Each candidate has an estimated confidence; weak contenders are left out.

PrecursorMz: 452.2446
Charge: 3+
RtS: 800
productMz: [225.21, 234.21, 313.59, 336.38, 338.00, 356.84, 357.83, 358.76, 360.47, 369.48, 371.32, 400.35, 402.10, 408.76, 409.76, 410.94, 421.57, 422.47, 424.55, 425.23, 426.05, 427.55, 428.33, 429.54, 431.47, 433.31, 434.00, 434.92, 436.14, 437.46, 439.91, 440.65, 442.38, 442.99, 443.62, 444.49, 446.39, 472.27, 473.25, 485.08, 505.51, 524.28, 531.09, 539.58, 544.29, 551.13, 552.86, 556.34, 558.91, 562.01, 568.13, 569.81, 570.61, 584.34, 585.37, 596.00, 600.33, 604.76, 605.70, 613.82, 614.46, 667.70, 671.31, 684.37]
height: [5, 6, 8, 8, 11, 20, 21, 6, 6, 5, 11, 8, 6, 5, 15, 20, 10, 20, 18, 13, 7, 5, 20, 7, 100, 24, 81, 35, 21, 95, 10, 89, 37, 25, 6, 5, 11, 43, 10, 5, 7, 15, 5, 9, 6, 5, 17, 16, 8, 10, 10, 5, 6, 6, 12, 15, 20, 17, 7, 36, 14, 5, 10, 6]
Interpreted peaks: 234.21 -> y2 | 336.38 -> b6++ | 400.35 -> b7++ | 428.33 -> y3 | 442.38 -> y7++ | 446.39 -> prec-H2O+++ | 472.27 -> b4 | 473.25 -> b4 13C | 556.34 -> y4 | 596.00 -> b10-H2O++ | 600.33 -> b5 | 604.76 -> b10++ | 671.31 -> b6 | 684.37 -> y5
Leading candidate: SRIDQAQKH(+57.02)SK - 0.55 / SRIDQAQK(+57.02)HSK - 0.20
These differ only in where the modification sits.
Measured neutral mass: 1353.712 Da

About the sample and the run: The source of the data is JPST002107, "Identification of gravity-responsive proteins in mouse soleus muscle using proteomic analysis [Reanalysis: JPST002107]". The specimen is from Mus musculus. The sample: strain: C57BL/6J; material: soleus muscle; treatment: hypergravity. Peptides were produced with trypsin as the protease. Data were collected on LTQ Orbitrap Elite. The fragment scans are low resolution (about ±0.5 m/z).